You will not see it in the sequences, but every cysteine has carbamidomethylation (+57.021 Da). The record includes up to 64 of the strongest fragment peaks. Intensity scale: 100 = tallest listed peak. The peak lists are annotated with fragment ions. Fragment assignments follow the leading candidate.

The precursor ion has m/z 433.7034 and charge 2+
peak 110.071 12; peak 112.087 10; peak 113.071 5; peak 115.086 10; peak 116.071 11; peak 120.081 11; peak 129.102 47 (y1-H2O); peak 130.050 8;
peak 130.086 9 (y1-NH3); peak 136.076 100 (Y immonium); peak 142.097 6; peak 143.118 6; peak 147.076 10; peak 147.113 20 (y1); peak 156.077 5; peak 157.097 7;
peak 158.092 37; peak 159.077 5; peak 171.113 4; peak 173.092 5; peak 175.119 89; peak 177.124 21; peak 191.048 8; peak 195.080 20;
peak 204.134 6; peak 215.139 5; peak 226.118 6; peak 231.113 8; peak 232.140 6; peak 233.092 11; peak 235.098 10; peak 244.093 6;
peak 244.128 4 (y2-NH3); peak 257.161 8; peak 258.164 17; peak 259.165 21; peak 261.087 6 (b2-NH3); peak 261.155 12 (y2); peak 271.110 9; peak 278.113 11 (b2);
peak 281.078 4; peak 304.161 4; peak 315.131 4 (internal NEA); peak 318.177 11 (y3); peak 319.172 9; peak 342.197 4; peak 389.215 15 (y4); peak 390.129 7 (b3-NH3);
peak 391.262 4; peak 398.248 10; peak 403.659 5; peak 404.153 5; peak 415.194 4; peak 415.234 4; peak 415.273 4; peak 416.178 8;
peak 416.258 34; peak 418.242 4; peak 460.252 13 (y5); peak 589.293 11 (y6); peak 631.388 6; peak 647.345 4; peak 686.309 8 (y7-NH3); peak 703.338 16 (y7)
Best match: YNEAAGNK
Chance of being right: 99%
PTMs: none
Formula: C36H55N11O14
Matched intensity: 36%
Taxon: Bos taurus
Observed mass: 865.392 Da
Peptide ends: one end was not made by the enzyme

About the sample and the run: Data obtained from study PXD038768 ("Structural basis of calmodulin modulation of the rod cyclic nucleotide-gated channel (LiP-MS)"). The sample was taken from Bos taurus. Protein digestion was performed with trypsin. Instrument: Orbitrap Exploris 480 (fragmentation by HCD).